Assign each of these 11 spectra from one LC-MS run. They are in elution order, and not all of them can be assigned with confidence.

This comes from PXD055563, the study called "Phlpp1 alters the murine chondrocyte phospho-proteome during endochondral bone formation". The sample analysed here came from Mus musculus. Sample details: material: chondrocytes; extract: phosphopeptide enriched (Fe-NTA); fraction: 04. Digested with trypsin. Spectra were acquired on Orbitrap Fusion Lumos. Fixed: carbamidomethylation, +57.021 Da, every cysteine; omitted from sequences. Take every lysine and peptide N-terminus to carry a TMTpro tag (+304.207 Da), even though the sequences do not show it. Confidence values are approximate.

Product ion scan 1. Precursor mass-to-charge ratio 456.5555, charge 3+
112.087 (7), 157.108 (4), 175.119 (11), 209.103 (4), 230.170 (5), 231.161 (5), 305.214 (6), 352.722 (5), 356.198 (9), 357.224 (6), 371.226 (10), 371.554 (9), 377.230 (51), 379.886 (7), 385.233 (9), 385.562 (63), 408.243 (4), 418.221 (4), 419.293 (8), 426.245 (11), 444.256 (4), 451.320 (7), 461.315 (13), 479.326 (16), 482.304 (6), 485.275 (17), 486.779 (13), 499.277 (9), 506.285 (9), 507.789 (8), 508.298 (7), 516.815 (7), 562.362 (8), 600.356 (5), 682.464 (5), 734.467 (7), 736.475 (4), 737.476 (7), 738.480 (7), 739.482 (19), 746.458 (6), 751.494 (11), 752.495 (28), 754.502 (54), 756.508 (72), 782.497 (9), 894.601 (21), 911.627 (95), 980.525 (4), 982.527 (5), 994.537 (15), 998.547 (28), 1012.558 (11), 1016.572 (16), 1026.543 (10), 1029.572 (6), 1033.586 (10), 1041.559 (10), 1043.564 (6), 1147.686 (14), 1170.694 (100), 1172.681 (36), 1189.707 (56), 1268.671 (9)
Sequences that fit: {"RERS[+79.9663]LS[+79.9663]R": 0.90}
Modifications: phosphorylation on S4 and phosphorylation on S6
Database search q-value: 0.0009
Assigned peaks:
a5 998.55
b1 461.32
y1 175.12
b5 1026.54
a2 562.36
immonium R-NH3 112.09
cleaved tag 305.21
b3 746.46
y3-H3PO4 357.22
b1++ 231.16
y1-H2O 157.11
b4-H3PO4++ 408.24

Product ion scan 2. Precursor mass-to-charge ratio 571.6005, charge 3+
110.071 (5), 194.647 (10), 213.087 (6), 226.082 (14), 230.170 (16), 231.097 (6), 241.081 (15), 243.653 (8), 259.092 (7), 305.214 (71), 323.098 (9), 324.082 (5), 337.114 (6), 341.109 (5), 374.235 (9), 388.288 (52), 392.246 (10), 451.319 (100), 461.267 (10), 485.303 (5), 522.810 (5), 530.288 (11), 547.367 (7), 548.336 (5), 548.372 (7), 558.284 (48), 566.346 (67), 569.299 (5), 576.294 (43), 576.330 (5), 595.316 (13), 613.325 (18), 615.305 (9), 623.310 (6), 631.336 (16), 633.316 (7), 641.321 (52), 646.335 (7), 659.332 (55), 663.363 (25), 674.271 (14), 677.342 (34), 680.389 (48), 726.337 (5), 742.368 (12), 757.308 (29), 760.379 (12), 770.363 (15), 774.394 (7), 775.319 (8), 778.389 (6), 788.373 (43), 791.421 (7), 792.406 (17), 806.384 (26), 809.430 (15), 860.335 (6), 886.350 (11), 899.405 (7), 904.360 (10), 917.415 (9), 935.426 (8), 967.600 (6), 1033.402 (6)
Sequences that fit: {"SS[+79.9663]DTEENDK": 0.90, "S[+79.9663]SDTEENDK": 0.05}
Localization is not certain.
Modifications: phosphorylation on S2
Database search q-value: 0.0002
Assigned peaks for the leading candidate:
y1 451.32
cleaved tag 305.21
y2 566.35
y3 680.39
b3-H3PO4 576.29
b4-H3PO4 677.34
b4-H2O 757.31
b5-H3PO4 806.38
y3-NH3 663.36
y4-NH3 792.41
y4 809.43
internal EE-H2O 241.08
b3 674.27
b5-H2O 886.35
b2-H3PO4 461.27
b5 904.36
b1 392.25
b6-H3PO4 935.43
b4 775.32
internal EE 259.09
y4-H2O 791.42
internal TE-H2O 213.09
internal TE 231.10
b6 1033.40
y2-H2O 548.34

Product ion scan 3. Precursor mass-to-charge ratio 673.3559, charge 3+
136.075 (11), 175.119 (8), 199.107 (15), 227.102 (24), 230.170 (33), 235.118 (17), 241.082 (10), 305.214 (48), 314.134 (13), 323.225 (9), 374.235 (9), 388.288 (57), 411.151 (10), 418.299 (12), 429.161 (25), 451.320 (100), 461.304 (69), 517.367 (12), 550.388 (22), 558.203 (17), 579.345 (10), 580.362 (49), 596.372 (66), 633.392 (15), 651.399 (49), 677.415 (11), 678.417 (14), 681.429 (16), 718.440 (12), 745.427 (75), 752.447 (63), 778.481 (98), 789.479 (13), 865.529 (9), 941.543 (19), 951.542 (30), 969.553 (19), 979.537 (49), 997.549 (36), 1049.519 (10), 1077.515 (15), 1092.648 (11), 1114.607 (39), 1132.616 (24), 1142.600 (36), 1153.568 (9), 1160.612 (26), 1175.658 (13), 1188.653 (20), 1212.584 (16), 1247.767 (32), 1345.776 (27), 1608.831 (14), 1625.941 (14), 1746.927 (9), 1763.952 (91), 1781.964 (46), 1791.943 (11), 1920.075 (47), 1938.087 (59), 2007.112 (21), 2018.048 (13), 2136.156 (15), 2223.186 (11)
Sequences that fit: {"RSQS[+79.9663]PHYPMVK": 0.80, "RS[+79.9663]QSPHYPMVK": 0.15}
Localization is not certain.
Protein: Smad nuclear-interacting protein 1 (Snip1, Q8BIZ6)
Assigned peaks for the leading candidate:
y1 451.32
y4 778.48
b4-H3PO4 745.43
b6-H3PO4 979.54
cleaved tag 305.21
b7-H3PO4 1142.60
y2 550.39
y5 941.54
y3 681.43
b6 1077.52
y7 1175.66
precursor 2018.05
immonium Y 136.08
a6 1049.52

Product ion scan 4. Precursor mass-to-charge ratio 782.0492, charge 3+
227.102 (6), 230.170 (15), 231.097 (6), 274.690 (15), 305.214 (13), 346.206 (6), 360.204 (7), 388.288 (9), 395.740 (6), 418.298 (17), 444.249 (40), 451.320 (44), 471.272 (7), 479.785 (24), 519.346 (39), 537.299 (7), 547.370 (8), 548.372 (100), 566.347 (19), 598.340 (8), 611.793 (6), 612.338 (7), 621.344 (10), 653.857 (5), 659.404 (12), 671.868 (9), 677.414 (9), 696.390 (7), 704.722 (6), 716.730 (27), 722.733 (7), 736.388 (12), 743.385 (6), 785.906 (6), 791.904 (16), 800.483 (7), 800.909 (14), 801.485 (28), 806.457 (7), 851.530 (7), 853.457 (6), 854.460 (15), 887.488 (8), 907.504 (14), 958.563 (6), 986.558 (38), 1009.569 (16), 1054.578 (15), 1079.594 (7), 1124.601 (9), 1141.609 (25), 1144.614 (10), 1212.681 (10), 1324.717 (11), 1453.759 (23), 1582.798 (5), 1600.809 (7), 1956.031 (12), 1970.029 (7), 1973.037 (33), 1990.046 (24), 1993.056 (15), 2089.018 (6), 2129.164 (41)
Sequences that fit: {"EREVS[+79.9663]VSS[+79.9663]VTEEPK": 0.90}
Modifications: phosphorylation on S5 and phosphorylation on S8
Protein: Protein ELYS (Ahctf1, Q8CJF7)
Assigned peaks:
y2 548.37
y1 451.32
b5-H3PO4++ 444.25
b6-H3PO4 986.56
y2++ 274.69
y5 907.50
cleaved tag 305.21
y3-H2O 659.40
y3 677.41
b5-H3PO4 887.49
y4 806.46
b3++ 360.20
b7-H3PO4++ 537.30

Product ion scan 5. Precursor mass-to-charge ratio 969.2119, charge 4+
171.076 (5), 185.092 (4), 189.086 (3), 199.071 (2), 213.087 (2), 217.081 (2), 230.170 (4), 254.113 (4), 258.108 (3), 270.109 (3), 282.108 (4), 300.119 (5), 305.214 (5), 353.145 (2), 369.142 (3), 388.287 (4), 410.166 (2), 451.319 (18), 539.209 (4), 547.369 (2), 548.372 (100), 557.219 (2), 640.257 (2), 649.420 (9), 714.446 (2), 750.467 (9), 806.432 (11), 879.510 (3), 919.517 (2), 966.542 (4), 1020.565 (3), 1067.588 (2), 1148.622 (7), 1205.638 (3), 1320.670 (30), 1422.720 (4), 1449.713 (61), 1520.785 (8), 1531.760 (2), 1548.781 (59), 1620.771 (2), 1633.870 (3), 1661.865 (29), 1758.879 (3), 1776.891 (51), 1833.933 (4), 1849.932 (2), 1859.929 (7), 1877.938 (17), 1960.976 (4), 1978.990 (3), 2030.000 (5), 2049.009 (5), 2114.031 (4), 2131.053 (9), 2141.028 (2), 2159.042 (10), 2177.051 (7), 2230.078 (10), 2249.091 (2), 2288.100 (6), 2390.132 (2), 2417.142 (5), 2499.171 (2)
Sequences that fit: {"ERTDLTQGDEVIDTTS[+79.9663]EAGETSSTSETTPK": 0.40, "ERTDLTQGDEVIDTTSEAGETS[+79.9663]STSETTPK": 0.20, "ERTDLTQGDEVIDTTSEAGETSS[+79.9663]TSETTPK": 0.20, "ERTDLTQGDEVIDTTSEAGET[+79.9663]SSTSETTPK": 0.15}
Localization is not certain.
Protein: E3 SUMO-protein ligase RanBP2 (Ranbp2, Q9ERU9)
Assigned peaks for the leading candidate:
y2 548.37
b10 1449.71
b11 1548.78
b13 1776.89
b9 1320.67
b12 1661.87
y1 451.32
b14 1877.94
b4 806.43
y3 649.42
y4 750.47
a11 1520.79
b14-H2O 1859.93
b17-H3PO4 2177.05
b7 1148.62
cleaved tag 305.21
internal TS-H2O 171.08
b15-H2O 1960.98
y6 966.54
y5 879.51
b13-H2O 1758.88
b6 1020.57
internal EAG 258.11
b15 1978.99
internal TS 189.09
a12 1633.87
b8 1205.64
b11-NH3 1531.76
internal TD 217.08
b5 919.52
y7 1067.59
internal TD-H2O 199.07

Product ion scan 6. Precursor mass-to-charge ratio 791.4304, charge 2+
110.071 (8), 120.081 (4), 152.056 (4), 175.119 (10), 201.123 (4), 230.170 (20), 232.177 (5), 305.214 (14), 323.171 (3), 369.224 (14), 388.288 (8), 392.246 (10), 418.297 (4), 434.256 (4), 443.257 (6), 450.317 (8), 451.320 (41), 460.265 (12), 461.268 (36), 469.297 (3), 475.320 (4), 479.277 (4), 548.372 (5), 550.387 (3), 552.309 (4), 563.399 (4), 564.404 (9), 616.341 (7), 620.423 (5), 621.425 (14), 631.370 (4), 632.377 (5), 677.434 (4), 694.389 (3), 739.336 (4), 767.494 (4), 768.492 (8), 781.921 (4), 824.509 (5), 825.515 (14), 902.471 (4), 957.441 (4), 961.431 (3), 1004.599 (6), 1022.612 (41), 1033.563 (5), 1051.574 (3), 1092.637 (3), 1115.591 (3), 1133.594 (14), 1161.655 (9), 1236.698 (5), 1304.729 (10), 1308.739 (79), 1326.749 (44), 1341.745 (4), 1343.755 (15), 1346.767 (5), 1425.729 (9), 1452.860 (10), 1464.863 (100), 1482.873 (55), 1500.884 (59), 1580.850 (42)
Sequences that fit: {"SS[+79.9663]PTGFGIK": 0.65, "SSPT[+79.9663]GFGIK": 0.35}
Localization is not certain.
Protein: Zinc finger CCCH-type antiviral protein 1 (Zc3hav1, Q3UPF5)
Assigned peaks for the leading candidate:
y1 451.32
b2-H3PO4 461.27
cleaved tag 305.21
y3 621.43
y5 825.52
b1 392.25
y2 564.40
y4 768.49
b8-H3PO4 1033.56
immonium F 120.08
b4-H2O 739.34
y8-H3PO4 1092.64
b6 961.43

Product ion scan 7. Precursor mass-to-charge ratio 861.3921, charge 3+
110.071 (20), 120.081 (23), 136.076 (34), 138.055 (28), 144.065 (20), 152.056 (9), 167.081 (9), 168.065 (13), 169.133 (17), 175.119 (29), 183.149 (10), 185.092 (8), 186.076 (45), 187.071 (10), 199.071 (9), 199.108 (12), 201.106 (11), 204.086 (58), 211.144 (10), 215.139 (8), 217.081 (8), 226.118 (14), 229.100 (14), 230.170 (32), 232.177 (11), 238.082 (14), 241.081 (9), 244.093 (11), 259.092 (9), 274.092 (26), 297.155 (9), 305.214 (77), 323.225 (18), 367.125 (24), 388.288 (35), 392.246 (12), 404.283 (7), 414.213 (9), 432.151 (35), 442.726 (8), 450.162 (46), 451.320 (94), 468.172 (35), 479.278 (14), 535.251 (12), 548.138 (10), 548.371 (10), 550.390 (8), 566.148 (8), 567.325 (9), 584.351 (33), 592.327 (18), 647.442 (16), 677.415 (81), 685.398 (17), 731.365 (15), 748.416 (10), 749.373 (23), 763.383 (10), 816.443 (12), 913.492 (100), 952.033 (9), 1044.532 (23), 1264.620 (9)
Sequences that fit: {"SSSS[+79.9663]NLGADDGYMPMTPGAALR": 0.45, "SSS[+79.9663]SNLGADDGYMPMTPGAALR": 0.45, "another sequence or form": 0.10}
Localization is not certain.
Protein: Insulin receptor substrate 2 (Irs2, P81122)
Assigned peaks for the leading candidate:
y9 913.49
cleaved tag 305.21
immonium Y 136.08
y6 584.35
y1 175.12
b5-H3PO4 749.37
y10 1044.53
y7 685.40
b2 479.28
internal PGA 226.12
b1 392.25
y8 816.44
internal GAD 244.09
internal PGAA 297.16
y12 1264.62
y6-NH3 567.33

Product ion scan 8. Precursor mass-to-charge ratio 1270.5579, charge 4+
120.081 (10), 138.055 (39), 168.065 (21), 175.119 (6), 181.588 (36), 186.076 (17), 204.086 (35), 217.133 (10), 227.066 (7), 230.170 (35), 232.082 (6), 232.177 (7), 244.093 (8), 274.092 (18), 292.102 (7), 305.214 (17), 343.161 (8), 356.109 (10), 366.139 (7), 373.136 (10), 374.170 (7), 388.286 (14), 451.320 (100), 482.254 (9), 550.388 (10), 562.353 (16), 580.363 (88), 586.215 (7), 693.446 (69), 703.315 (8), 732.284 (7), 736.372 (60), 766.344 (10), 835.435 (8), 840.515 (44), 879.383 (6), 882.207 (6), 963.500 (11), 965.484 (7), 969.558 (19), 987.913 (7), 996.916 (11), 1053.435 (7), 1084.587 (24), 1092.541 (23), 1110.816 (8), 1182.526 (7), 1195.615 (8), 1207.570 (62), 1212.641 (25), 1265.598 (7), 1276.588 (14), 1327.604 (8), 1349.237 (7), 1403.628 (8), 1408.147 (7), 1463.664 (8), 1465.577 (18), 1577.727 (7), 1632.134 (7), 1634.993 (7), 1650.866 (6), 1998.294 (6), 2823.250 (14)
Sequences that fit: {"RCDVQEDS[+79.9663]EGSETDDNKDST[+79.9663]PFEDNEVQDEFLEK": 0.30, "RCDVQEDS[+79.9663]EGS[+79.9663]ETDDNKDSTPFEDNEVQDEFLEK": 0.15, "RCDVQEDS[+79.9663]EGSETDDNKDS[+79.9663]TPFEDNEVQDEFLEK": 0.15, "RCDVQEDS[+79.9663]EGSET[+79.9663]DDNKDSTPFEDNEVQDEFLEK": 0.10, "another sequence or form": 0.30}
Localization is not certain.
Assigned peaks for the leading candidate:
y1 451.32
y2 580.36
y3 693.45
b7 1207.57
b3 736.37
y4 840.52
y7 1212.64
y6 1084.59
b6 1092.54
y5 969.56
cleaved tag 305.21
y2-H2O 562.35
b8-H3PO4 1276.59
b5 963.50
immonium F 120.08
internal QED 373.14
b5++ 482.25
internal NE 244.09
b4 835.44
y7-NH3 1195.62
internal DVQ 343.16
b9-H3PO4++ 703.32
internal PFE 374.17
internal PFEDNE 732.28

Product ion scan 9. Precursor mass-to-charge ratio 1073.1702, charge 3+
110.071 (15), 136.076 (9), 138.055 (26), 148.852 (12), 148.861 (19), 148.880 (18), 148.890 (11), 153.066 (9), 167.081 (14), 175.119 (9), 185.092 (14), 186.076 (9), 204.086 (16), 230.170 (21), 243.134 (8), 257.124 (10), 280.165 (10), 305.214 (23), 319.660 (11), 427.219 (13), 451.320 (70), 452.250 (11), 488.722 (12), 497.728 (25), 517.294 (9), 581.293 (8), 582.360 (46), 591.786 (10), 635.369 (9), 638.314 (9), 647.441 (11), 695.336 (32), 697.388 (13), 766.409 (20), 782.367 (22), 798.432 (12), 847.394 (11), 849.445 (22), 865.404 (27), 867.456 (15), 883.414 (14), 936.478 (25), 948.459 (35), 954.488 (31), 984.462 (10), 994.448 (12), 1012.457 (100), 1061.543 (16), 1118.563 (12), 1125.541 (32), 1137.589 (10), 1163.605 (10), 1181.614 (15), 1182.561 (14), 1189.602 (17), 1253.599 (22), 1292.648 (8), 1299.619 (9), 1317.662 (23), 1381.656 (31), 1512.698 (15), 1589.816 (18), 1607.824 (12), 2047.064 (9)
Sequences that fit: {"M[+15.9949]EGGSTEIGAQMPSLEGGLSTS[+79.9663]DMK": 0.95}
Modifications: oxidation on M1 and phosphorylation on S22
Protein: AHNAK nucleoprotein (Ahnak, E9Q616)
Assigned peaks:
b7 1012.46
y1 451.32
y2 582.36
b7-CH4SO 948.46
b4 695.34
b8 1125.54
b11 1381.66
y6-H3PO4 954.49
b6-H2O 865.40
cleaved tag 305.21
b11-CH4SO 1317.66
b5 782.37
b10 1253.60
y4-H3PO4 766.41
b10-CH4SO 1189.60
b8-CH4SO 1061.54
b12 1512.70
y9-H3PO4 1181.61
y5-H3PO4 867.46
b9 1182.56
internal PS-H2O 167.08
internal PS 185.09
b6 883.41
y3 697.39
internal PSLE 427.22
b9-CH4SO 1118.56
y13-H3PO4 1607.82
b7-H2O 994.45
b1 452.25
internal GAQ 257.12
a7 984.46
b2-CH4SO 517.29
b3 638.31
b2 581.29
internal EI 243.13

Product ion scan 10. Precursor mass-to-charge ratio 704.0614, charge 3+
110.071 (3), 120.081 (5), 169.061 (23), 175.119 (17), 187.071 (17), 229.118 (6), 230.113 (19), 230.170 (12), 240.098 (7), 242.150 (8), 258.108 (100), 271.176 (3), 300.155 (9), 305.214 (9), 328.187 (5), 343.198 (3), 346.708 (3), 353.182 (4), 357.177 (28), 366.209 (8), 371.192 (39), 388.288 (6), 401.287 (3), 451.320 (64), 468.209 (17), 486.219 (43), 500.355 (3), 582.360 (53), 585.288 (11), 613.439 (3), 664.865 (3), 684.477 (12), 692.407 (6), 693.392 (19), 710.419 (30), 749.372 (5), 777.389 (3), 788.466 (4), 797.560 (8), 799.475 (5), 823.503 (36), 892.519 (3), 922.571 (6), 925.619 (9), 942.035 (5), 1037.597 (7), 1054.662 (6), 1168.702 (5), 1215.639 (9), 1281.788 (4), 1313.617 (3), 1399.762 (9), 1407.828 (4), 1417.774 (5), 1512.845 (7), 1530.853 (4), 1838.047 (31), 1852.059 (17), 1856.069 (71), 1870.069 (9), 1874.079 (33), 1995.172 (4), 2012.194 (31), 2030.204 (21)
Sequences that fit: {"GSRGS[+79.9663]LNEQIALVLIR": 0.85, "GS[+79.9663]RGSLNEQIALVLIR": 0.15}
Localization is not certain.
Modifications: phosphorylation on S5
Protein: Acyl-CoA-binding domain-containing protein 5 (Acbd5, Q5XG73)
Assigned peaks for the leading candidate:
y1 175.12
y6 684.48
cleaved tag 305.21
b11-H3PO4 1399.76
b9-H3PO4 1215.64
y8 925.62
y7 797.56
b5-H3PO4++ 366.21
b12-H3PO4 1512.85
y9 1054.66
b11++ 749.37
y10 1168.70
y13-H3PO4 1407.83
y11 1281.79
b9 1313.62
b10-H3PO4++ 664.87
y4 500.36
y3 401.29
y5 613.44
y2-NH3 271.18

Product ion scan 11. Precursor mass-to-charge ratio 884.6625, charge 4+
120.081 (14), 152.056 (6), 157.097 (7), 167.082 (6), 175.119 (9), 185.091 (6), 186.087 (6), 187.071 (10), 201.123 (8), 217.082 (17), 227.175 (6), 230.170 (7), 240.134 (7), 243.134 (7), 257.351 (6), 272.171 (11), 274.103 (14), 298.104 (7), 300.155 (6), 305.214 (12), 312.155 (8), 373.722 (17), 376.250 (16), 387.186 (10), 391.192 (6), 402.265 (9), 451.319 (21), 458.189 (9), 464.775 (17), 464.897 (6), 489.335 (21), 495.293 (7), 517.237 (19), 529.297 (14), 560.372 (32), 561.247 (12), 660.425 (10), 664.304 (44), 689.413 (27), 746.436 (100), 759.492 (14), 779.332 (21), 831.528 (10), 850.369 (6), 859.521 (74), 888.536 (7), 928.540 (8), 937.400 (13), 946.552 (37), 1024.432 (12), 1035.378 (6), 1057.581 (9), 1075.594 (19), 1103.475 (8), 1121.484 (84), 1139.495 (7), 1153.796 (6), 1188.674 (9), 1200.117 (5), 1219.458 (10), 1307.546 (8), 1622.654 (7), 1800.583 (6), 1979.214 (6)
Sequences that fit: {"AIAEGISELSADLLQGEEGEPSSADFGS[+79.9663]SER": 0.95, "AIAEGISELSADLLQGEEGEPSSADFGSS[+79.9663]ER": 0.05}
Localization is not certain.
Modifications: phosphorylation on S28
Protein: Rho GTPase-activating protein 27 (Arhgap27, A2AB59)
Assigned peaks for the leading candidate:
b5 746.44
y11-H3PO4 1121.48
b6 859.52
y6-H3PO4 664.30
b7 946.55
b3 560.37
b4 689.41
y7-H3PO4 779.33
b2 489.34
b8 1075.59
y5-H3PO4 517.24
internal SE 217.08
b1 376.25
internal SAD 274.10
immonium F 120.08
y9-H3PO4 937.40
y10-H3PO4 1024.43
y11-H3PO4++ 561.25
cleaved tag 305.21
internal EG 187.07
y11 1219.46
internal EGIS 387.19
a6 831.53
b9 1188.67
internal PSSAD 458.19
y1 175.12
b8-H2O 1057.58
b7-H2O 928.54
internal IS 201.12
y13-H3PO4 1307.55
y16-H3PO4 1622.65
internal EL 243.13
internal PS-CO 157.10
y8-H3PO4 850.37
internal QG 186.09
y3 391.19
internal EGI 300.16
internal PS 185.09
internal LL 227.18
y9 1035.38
internal PS-H2O 167.08